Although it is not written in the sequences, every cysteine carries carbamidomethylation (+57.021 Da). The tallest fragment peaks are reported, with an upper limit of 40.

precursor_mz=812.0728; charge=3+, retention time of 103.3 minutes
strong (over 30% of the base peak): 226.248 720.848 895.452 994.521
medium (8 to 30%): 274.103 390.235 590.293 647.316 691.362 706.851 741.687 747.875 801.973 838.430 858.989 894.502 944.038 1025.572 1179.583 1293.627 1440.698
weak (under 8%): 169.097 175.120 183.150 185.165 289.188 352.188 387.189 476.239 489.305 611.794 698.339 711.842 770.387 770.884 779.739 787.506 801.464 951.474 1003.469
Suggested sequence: APIQAHFGELDNFVGFSDVTAAK
Confidence in the match: 0.99
Calculated monoisotopic mass: 2433.1965 Da
Error: +0.0 ppm
Matched intensity: 54%
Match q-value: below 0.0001
Residues the ladder does not order: A1-P2, I3-E9, L10-D11, S17-D18, A21-K23
Fragment assignments: b_2 169.097, y_3 289.188, int(DVTA) 387.189, y_4 390.235, b_9^2+ 476.239, y_5 489.305, b_11^2+ 590.293, b_12^2+ 647.316, y_7 691.362, b_13-H2O^2+ 711.842, b_13^2+ 720.848, b_14^2+ 770.387, b_14^2+ isotope 770.884, y_8 838.430, y_9 895.452, b_9 951.474, y_10 994.521, b_11 1179.583, b_12 1293.627, b_13 1440.698

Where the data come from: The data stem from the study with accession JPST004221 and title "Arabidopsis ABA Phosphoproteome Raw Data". The material is from Arabidopsis thaliana. The study tracks how the Arabidopsis phosphoproteome responds to abscisic acid over time in shoots and roots. Two-week-old wild-type Col-0 seedlings were treated with 50 µM ABA for 0, 15, 30 and 90 min, with three independent biological replicates per condition. Conditions of this sample: strain: Col-0; genotype: wild type; material: root; treatment: abscisic acid (ABA); dose: 50 µM; time: 0 min; extract: phosphopeptide enrichment (HAMMOC). Enzyme: trypsin. Peptides were fragmented with HCD and the spectra were recorded on Q Exactive.